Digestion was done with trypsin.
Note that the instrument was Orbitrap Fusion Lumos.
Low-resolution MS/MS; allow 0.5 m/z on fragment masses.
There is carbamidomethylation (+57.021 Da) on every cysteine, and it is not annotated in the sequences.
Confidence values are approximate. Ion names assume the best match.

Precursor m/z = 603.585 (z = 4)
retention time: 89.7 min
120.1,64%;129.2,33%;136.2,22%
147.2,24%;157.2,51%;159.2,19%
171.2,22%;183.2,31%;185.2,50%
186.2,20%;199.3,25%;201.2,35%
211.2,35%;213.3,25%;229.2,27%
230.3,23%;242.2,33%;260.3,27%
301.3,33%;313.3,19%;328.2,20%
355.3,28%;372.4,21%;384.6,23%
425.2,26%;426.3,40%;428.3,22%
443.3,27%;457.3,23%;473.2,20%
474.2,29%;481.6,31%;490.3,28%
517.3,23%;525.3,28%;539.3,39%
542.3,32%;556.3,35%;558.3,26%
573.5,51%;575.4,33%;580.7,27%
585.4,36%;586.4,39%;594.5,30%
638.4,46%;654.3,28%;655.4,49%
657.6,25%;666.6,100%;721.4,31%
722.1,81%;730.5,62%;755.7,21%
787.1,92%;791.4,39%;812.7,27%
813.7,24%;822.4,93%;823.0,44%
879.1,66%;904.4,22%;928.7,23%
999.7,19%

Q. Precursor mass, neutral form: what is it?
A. The value is 2410.311 Da, the product of (m/z − 1.00728) and 4.

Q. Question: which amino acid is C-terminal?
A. Lysine, K.

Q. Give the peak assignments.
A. 147.2 is y1 | 260.3 is y2 | 517.3 is y4 | 654.3 is y5 | 791.4 is y6 | 904.4 is y7 | 573.5 is y9^2 | 666.6 is y10^2 | 730.5 is y11^2 | 787.1 is y12^2 | 525.3 is y12^3 | 822.4 is y13^2 | 879.1 is y14^2 | 928.7 is y15^2 | 999.7 is y17^2 | 229.2 is b2 | 556.3 is b6 | 655.4 is b7 | 129.2 is y1-H2O | 242.2 is y2-H2O | 201.2 is a2 | 457.3 is a5 | 159.2 is imm(W)

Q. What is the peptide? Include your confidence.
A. IDNAAAVIALQWLQLHHQELK (0.99)

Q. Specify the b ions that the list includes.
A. b2, b6 and b7.

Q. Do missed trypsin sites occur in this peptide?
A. Zero.

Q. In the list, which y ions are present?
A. y1, y2, y4, y5, y6, y7, y9, y10, y11, y12, y13, y14, y15 and y17.

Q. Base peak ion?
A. Ion y10^2 is the peak at m/z 666.6: the last 10 residues (WLQLHHQELK), charge 2+.